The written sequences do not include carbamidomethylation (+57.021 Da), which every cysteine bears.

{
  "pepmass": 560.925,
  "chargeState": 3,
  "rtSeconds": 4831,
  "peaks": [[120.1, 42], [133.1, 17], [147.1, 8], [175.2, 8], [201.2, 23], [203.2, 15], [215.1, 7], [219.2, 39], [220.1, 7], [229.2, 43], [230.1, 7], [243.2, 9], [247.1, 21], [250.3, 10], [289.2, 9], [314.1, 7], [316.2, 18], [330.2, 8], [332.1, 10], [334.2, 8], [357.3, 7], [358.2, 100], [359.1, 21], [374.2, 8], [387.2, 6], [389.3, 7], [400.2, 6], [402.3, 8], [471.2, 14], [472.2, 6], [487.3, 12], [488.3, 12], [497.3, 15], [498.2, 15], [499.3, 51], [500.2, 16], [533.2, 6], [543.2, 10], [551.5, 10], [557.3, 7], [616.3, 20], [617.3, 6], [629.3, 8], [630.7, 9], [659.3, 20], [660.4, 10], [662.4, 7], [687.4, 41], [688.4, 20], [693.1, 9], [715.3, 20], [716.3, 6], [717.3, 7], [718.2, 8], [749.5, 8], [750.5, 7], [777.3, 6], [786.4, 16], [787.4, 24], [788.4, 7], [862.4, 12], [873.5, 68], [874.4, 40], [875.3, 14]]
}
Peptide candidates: {"VHYLSDFCCPLGGR": 0.99}
Molecular formula: C73H109N21O21S2
Bonds covered: 8 of 13
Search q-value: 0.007
Taxon: Mus musculus
Precursor neutral mass: 1679.753 Da
Fragment annotation: 120.1 F immonium, 175.2 y1+, 215.1 y2-NH3+, 219.2 b2-H2O+, 250.3 y5++, 289.2 y3+, 330.2 y6++, 358.2 b6++, 400.2 b3+, 402.3 y4+, 499.3 y5+, 500.2 y5+ M+1, 659.3 y6+, 660.4 y6+ M+1, 715.3 b6+, 716.3 b6+ M+1, 862.4 b7+

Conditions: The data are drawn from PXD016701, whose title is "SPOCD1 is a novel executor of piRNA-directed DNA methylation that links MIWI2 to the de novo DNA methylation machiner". The sample comes from Mus musculus. The sample: material: foetal testis; time: embryonic day 16.5; genotype: wild type; treatment: benzonase; extract: anti-HA immunoprecipitation. Digested with trypsin. The peptide ions were fragmented by HCD; the mass spectrometer was Orbitrap Fusion Lumos. Fragments were measured at unit resolution, so match them within 0.5 m/z.